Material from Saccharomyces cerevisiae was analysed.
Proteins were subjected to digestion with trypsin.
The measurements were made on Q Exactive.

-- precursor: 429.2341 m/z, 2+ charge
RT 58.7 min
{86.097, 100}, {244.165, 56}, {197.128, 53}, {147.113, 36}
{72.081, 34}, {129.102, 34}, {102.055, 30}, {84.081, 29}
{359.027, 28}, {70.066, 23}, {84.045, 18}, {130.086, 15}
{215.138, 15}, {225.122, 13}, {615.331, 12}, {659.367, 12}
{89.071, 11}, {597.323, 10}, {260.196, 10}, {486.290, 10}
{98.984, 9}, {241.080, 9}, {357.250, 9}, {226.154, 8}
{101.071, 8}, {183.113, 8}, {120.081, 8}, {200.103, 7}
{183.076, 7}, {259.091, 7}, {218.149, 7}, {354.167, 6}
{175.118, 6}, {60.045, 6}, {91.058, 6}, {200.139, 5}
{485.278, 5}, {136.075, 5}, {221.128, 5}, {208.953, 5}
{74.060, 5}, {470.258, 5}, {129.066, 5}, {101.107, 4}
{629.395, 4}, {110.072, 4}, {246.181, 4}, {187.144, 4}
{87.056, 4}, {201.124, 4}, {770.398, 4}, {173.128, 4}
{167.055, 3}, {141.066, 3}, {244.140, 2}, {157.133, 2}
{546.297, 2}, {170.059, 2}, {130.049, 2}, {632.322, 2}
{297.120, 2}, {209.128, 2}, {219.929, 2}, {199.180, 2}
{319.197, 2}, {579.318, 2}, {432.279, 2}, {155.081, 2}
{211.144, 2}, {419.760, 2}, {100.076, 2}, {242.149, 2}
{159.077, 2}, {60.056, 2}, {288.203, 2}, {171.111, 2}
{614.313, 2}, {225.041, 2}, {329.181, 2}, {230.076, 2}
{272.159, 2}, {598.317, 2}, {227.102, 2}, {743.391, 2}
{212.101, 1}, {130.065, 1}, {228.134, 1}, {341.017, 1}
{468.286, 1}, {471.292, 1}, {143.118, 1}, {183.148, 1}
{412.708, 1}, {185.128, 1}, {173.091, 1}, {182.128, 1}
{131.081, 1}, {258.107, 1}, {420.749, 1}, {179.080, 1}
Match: ELEELPK (high)
Monoisotopic mass: 856.4542 Da; Mass error: -0.6 ppm; Cleavages seen: 5 of 6; Measured neutral mass: 856.454 Da; Order not fixed by the main ion series: E1-L2
Interpreted peaks: 70.066 = imm. P | 84.045 = imm. E-18 | 84.081 = imm. K-17 | 86.097 = imm. L/I | 101.107 = imm. K | 102.055 = a1 | 129.102 = y1-18 | 130.086 = y1-17 | 147.113 = y1 | 183.148 = int LP-28 | 211.144 = int LP | 215.138 = a2 | 225.122 = b2-18 | 226.154 = y2-18 | 241.080 = int EE-18 | 244.165 = y2 | 259.091 = int EE | 354.167 = b3-18 | 357.250 = y3 | 468.286 = y4-18 | 486.290 = y4 | 597.323 = y5-18 | 615.331 = y5